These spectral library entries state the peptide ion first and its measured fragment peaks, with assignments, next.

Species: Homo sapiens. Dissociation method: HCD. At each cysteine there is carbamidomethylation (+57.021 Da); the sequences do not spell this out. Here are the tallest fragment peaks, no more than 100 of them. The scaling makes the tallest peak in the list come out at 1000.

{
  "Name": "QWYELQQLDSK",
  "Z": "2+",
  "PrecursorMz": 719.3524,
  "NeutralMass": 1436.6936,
  "mz": [136.076,831.470,293.113,234.145,129.102,1123.569,593.307,590.223,461.182,147.112,960.501,522.267,249.160,173.128,701.344,590.318,287.150,297.135,349.172,710.849,216.099,175.119,120.081,462.256,322.187,212.103,201.123,315.145,199.180,277.155,1186.552,270.124,269.140,130.086,110.072,559.273,181.061,706.394,258.144,573.294,462.191,942.494,298.117,959.414,203.120,1070.619,130.065,478.202,242.149,710.359,159.112,329.085,482.227,958.019,735.219,958.469,572.303,199.071,225.122,325.184,260.197,215.139,565.295,200.141,119.049,225.102,227.176,231.115,283.222,159.092,129.066,160.842,143.118,129.110,182.508,155.118],
  "intensity": [1000,421,415,412,382,375,354,282,277,257,254,242,242,239,239,235,232,221,219,211,210,198,194,193,173,110,107,106,103,102,99,96,96,92,86,83,82,82,80,77,77,72,71,69,68,68,65,65,62,62,60,60,58,58,57,57,54,53,52,52,51,50,50,46,46,44,43,43,43,43,41,37,36,36,36,29],
  "ion": ["imm Y","y7","int. YE","y2","y1-H2O","y9","","b4-NH3","b3-NH3","y1","y8","","","","y6-NH3","y5","a2","b2-H2O","y3","precursor-NH3++","","","","y4","","","","b2","","","b9-H2O","","","y1-NH3","","","","","","y5-NH3","","y8-H2O","b2-NH3","b7-NH3","","","","b3","int. LQ","precursor-H2O++","","","","","","","y5-H2O","","","","","","","","","","","","","imm W","","","","","",""]
}
Chance of being right: 99%

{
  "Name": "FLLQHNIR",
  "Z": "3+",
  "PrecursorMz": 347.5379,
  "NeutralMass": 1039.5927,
  "mz": [120.081,539.305,233.165,667.363,402.246,390.727,261.157,199.180,325.673,242.150,325.180,159.065,270.156,373.209,447.271,175.119,588.303,225.123,131.118,136.076,424.729,288.203,110.072,311.167,650.338,555.276,249.159,264.663,129.102,317.054,227.175,379.208,283.144,249.098,385.219,292.151,583.292,252.109,331.209,129.052,446.235,489.267,522.282,208.096,334.185,376.182,244.129,336.173,382.215,226.119,780.445,197.128,221.103,361.198,277.155,343.196,649.350,147.113,363.140,365.685,209.091,267.115,365.195,130.086,493.251,241.068,317.160,606.333,407.209,285.134,248.114,720.354,158.092],
  "intensity": [1000,764,465,218,208,207,196,138,135,124,120,115,112,99,93,92,89,85,84,79,77,64,64,62,58,54,51,49,46,44,43,32,31,28,27,27,27,27,27,27,26,26,25,24,24,23,23,22,21,20,20,17,17,17,17,16,16,15,15,14,14,13,13,13,13,12,12,12,12,11,11,11,10],
  "ion": ["imm F","y4","a2","y5","y3","y6++","b2","int. LL-CO","y5-NH3++","int. LQ","","","y4++","","y7++","y1","","","","","","y2","imm H","","y5-NH3","","","","","","int. LL","int. LQH","","","y3-NH3","","","int. HN","","","","","y4-NH3","","y5++","","","","y6-NH3++","","y6","","","","","","","","","","","","int. HNI","","int. LQHN","","","","","","","","y1-NH3"]
}
Chance of being right: 99%